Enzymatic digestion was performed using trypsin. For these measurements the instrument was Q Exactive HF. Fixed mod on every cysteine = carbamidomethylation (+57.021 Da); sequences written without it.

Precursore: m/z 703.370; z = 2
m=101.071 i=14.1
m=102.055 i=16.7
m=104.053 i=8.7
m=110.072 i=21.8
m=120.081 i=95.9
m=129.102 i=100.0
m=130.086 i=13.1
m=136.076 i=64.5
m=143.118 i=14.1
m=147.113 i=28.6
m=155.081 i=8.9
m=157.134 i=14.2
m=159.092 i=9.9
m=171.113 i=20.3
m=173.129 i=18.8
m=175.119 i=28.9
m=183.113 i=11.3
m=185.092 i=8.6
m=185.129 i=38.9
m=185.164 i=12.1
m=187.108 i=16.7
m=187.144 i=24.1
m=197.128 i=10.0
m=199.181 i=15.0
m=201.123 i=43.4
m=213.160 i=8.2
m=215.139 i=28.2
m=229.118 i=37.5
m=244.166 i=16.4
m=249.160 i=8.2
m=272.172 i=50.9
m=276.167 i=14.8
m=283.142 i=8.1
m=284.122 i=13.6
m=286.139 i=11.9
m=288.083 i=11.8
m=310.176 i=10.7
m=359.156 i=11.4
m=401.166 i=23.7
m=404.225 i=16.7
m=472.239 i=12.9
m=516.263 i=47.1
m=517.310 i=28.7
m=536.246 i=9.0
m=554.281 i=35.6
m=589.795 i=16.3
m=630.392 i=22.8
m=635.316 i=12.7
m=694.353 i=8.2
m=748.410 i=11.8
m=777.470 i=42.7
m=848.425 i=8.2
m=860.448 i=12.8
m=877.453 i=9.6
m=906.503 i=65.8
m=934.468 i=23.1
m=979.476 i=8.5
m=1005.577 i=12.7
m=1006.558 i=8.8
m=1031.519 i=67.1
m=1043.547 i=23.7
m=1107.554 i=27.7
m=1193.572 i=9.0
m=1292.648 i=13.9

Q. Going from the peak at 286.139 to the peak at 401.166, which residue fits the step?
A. Gap: 115.027 | Match: aspartate (D) | Residue mass: 115.027

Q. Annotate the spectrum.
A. 101.071 (Imm-Q), 102.055 (Imm-E), 120.081 (Imm-F), 143.118 (a2), 171.113 (b2), 175.119 (y1), 276.167 (y2), 286.139 (b3), 288.083 (int GDD), 401.166 (b4), 404.225 (y3), 517.310 (y4), 630.392 (y5), 906.503 (y7), 1005.577 (y8), 1292.648 (y11)

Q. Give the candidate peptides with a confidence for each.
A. LGDDVEFIIQTR (99%)

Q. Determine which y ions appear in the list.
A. y1, y2, y3, y4, y5, y7, y8 and y11.

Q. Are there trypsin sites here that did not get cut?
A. None were missed.

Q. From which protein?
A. Cold shock domain-containing protein E1 (100123206, A0A7M7QS03), residues 314 to 325.